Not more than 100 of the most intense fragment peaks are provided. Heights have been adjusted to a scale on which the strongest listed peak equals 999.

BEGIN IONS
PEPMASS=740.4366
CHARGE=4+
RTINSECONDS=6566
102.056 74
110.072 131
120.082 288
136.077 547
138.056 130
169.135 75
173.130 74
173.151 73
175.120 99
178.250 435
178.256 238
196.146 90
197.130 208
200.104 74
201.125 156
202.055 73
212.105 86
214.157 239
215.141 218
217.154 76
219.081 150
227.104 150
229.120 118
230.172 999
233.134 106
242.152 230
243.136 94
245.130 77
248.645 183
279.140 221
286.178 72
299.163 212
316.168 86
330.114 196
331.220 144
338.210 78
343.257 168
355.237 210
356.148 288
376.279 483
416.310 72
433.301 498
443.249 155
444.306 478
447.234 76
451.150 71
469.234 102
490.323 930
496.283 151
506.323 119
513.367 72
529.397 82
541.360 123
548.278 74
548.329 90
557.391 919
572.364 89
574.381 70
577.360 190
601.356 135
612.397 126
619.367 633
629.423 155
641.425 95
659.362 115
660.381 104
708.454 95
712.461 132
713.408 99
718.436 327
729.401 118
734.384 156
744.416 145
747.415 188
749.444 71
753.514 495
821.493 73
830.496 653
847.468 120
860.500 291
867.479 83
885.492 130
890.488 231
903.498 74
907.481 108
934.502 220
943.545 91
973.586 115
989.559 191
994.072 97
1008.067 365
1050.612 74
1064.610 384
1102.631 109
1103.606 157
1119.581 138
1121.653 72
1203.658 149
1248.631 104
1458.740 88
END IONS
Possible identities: {"(+229.16)-TLLPVYGDDVK(+229.16)PEELIVEGGK(+229.16)": "very strong, 99%"}
Intensity explained: 54%; Cleavages seen: 14 of 20; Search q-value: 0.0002; Source protein: Extracellular solute-binding protein family 3 (Dhaf_4582, B8FWT5)
Labelled peaks: imm E 102.06 | imm Y 136.08 | internal-PV-CO 169.14 | internal-PV 197.13 | internal-VE-CO 201.13 | internal-EL-CO 215.14 | y2^2+ 217.15 | internal-PE 227.10 | internal-VE 229.12 | intact tag 230.17 | internal-EL 243.14 | b1 331.22 | internal-PEE 356.15 | y1 376.28 | a2 416.31 | y2 433.30 | b2 444.31 | internal-YGDD 451.15 | internal-PEEL 469.23 | y3 490.32 | a3 529.40 | b3 557.39 | internal-DVK(+229.16) 572.36 | y4-H2O 601.36 | y4 619.37 | internal-K(+229.16)PEE 713.41 | y5 718.44 | b5 753.51 | b11-H2O^2+ 821.49 | b11^2+ 830.50 | b13^2+ 943.55 | b14^2+ 1008.07 | b15^2+ 1064.61 | y16^2+ 1103.61 | b9 1203.66

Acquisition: The biological material was derived from Desulfitobacterium hafniense DCB-2. Recorded for this sample: strain: DCB-2; material: cells; extract: OFF-Gel peptide fraction; fraction: 01. Protein digestion was performed with trypsin. Acquisition: HCD on Orbitrap Fusion Lumos.